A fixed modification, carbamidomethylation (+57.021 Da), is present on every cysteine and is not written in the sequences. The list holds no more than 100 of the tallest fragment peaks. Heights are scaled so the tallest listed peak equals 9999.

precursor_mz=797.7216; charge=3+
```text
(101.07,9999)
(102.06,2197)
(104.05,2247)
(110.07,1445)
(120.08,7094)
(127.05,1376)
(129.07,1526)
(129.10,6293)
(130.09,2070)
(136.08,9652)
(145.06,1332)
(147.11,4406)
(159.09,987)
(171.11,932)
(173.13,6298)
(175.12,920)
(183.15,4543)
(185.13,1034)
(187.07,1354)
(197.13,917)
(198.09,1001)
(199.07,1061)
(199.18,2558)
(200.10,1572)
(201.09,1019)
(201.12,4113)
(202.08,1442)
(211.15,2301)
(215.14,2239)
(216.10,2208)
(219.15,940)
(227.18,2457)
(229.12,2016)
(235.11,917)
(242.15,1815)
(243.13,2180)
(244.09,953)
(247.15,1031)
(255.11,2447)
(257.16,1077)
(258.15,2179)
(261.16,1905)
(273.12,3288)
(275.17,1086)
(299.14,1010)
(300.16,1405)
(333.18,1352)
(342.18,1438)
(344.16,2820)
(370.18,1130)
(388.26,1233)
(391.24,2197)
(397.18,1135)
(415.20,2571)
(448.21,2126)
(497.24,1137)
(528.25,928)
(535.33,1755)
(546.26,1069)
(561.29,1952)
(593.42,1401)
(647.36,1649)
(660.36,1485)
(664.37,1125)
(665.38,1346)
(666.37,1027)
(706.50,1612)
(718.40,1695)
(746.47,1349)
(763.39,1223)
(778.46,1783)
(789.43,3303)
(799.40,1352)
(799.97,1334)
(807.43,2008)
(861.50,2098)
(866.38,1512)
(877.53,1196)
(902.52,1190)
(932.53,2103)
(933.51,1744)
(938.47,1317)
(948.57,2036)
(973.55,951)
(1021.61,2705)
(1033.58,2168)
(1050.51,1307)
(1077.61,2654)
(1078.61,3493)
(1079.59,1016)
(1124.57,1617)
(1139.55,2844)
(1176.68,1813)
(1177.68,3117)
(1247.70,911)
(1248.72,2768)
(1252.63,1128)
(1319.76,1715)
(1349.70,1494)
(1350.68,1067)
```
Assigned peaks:
mz,ion
136.08,imm. Y
120.08,imm. F
173.13,a2
129.10,y1-H2O
147.11,y1
201.12,b2
789.43,y7-H2O
1139.55,y10
104.05,imm. M
102.06,imm. E
258.15,y2-H2O
448.21,y4
130.09,y1-NH3
807.43,y7
561.29,y5
1349.70,y12
660.36,y6
333.18,y3
938.47,y8
1252.63,b11
546.26,b5-H2O
Likeliest peptide: TVESFVESYPISNMFVIDGEK
Posterior probability: 99%
Other candidates: none in contention
Theoretical neutral mass: 2390.1352 Da
Organism: Candida albicans

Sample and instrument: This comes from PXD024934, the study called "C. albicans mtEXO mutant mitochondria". Material from Candida albicans was analysed. Conditions of this sample: material: isolated mitochondria; extract: FASP trypsin digest. enzyme=trypsin. Fragmentation was carried out by HCD, with LTQ Orbitrap Elite as the instrument.